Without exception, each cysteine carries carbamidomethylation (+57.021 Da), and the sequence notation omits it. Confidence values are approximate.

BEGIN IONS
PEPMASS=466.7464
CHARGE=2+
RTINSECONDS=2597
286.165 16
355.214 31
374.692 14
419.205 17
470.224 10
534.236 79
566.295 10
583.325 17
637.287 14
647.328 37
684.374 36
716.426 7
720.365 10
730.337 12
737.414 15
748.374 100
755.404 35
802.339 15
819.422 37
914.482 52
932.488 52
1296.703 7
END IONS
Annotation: 419.205 -> y3+ +M[+15.9949]PR; 534.236 -> y4+ +D; 647.328 -> y5+ +L; 748.374 -> y6+ +T; 374.692 -> y6++; 819.422 -> y7+ +A; 355.214 -> y3-CH4SO+; 583.325 -> y5-CH4SO+; 684.374 -> y6-CH4SO+
Peptide call: IATLDM[+15.9949]PR
Certainty: very strong
Not ruled out: n/a
Elemental formula: C39H69N11O13S
Calculated monoisotopic mass: 931.4797 Da
Matched intensity: 59%
Bonds covered: 5 of 7
Protein: Large ribosomal subunit protein uL1m (mrpl1.S, Q6DE41)
Organism: Xenopus laevis
Measured neutral mass: 931.478 Da
Order taken from the database: M6-R8

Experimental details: The analysed material came from Xenopus laevis. The study asks which chromatin-bound and nuclear proteins interact with Polo-like kinase 1 during unperturbed DNA replication in Xenopus egg extracts. Sperm nuclei replicated in extract for 15 or 60 minutes were cross-linked, their chromatin was sheared, and it was immunoprecipitated with anti-Plk1 or pre-immune control serum before shotgun proteomics. Recorded for this sample: material: chromatin immunoprecipitate from sperm nuclei replicated in egg extract; extract: formaldehyde cross-linked chromatin immunoprecipitation, in-gel tryptic digest. Enzyme used for proteolysis: trypsin. The spectra were recorded on TripleTOF 4600.